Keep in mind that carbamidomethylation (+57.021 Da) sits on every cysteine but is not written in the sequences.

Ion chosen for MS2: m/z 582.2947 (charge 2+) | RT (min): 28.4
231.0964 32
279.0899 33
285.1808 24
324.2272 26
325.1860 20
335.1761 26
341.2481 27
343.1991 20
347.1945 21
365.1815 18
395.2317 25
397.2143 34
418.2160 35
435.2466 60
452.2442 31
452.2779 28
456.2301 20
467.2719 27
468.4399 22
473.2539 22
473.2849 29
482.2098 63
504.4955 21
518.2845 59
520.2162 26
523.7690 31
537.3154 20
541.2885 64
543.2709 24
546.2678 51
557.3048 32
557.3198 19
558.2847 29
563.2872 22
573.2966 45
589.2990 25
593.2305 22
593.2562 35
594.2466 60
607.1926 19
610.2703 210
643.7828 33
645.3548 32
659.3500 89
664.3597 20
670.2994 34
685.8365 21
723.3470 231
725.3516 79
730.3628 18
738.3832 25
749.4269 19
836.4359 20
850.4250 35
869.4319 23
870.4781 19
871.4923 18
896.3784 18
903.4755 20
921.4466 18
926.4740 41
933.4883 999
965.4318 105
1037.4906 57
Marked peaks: 335.1761 [y3], 482.2098 [y4], 610.2703 [y5], 723.3470 [y6], 836.4359 [y7], 933.4883 [y8], 231.0964 [b2], 546.2678 [y5-CH4SO], 593.2305 [y5-NH3], 659.3500 [y6-CH4SO], 664.3597 [b6-H2O], 573.2966 [parent-H2O++], 324.2272 [int. PIL], 730.3628 [int. PILQM[+15.9949]M]
Interpretation: ETPILQM[+15.9949]MGK - 0.90; or ETPILQMM[+15.9949]GK - 0.10
Modified residues: oxidation on M7; Molecular formula: C49H86N12O16S2; Monoisotopic mass: 1162.5726 Da; Precursor error: +1.9 ppm; Share of listed intensity explained: 54%; Protein: sn-glycerol-3-phosphate-binding periplasmic protein UgpB (ugpB, Q578E6); Location: 370-379; Species: Brucella abortus; Precursor neutral mass: 1162.575 Da; Order taken from the database: E1-T2, M8-K10

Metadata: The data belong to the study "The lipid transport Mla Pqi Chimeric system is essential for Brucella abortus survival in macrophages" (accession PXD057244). The sample originates from Brucella abortus. Sample details: material: cell lysate; extract: Strep-tag affinity pull-down of MpcA (MagStrep XT beads). The enzyme used for digestion was trypsin. Measurements were performed with timsTOF Pro as the instrument.